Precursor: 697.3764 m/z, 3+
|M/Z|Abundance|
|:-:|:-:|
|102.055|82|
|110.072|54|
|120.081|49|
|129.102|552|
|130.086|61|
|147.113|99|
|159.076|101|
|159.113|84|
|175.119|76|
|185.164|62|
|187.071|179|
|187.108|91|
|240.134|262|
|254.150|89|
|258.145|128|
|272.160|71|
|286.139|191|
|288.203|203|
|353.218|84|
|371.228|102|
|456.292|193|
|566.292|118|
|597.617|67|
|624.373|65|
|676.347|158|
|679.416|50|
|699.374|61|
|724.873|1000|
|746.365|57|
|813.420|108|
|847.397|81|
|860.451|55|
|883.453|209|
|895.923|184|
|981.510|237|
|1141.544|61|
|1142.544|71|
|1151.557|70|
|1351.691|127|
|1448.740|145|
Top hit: EKLSALPPEGGKPYLESFK (highly likely)
Elemental formula: C97H152N22O29
Share of listed intensity explained: 65%
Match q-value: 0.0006
Observed mass: 2089.107 Da
Residues whose order the peaks leave open: E1-K2, S4-L6, P8-K12, P13-F18
What each peak is: y13(2+) 724.873; y1-H2O 129.102; b2-H2O 240.134; y7 883.453; internal EG 187.071; y12(2+) 676.347; y13 1448.740; b2 258.145; y12 1351.691; internal PPEGGK 566.292; b3 371.228; internal SA 159.076; y1 147.113; internal LSA-H2O 254.150; b3-H2O 353.218; a1 102.055; internal LSA 272.160; b6-H2O 624.373; y1-NH3 130.086; y16(2+) 860.451; immonium F 120.081

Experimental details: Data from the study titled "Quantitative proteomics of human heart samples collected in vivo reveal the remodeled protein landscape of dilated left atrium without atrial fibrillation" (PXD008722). Origin (species): Homo sapiens. The sample: material: right atrium biopsy; clinical group: mitral valve regurgitation; fraction: 7. Digest: trypsin. For these measurements the instrument was Q Exactive and fragmentation was done by HCD.